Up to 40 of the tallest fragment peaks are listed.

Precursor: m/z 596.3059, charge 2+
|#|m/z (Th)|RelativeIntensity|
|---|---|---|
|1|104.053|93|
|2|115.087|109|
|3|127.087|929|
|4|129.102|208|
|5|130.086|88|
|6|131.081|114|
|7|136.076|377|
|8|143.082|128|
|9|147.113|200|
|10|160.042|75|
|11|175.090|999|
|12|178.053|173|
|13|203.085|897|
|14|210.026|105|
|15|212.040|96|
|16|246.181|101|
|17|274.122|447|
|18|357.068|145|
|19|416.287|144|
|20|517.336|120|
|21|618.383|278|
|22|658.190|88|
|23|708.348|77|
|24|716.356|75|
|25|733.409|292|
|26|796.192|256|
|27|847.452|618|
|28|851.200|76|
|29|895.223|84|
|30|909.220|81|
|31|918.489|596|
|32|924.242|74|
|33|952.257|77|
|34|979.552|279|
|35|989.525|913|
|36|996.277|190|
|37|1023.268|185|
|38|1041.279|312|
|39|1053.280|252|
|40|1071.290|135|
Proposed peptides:
  AMAANDTTGLVK	0.99
Elemental formula: C49H86N14O18S
Monoisotopic mass: 1190.5965 Da
Precursor mass error: +0.6 ppm
Share of listed intensity explained: 59%
Backbone bonds with an ion: 9 of 11
Precursor neutral mass: 1190.597 Da
Ions assigned:
imm M	104.053
int AA-CO	115.087
y1-H2O+	129.102
y1-NH3+	130.086
int AA	143.082
y1+	147.113
a2+	175.090
b2+	203.085
y2+	246.181
b3+	274.122
y4+	416.287
y5+	517.336
y6+	618.383
y7+	733.409
y8+	847.452
y9+	918.489
y10+	989.525

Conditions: For digestion, trypsin was used. Note that fragments of known charge are reported as if singly charged.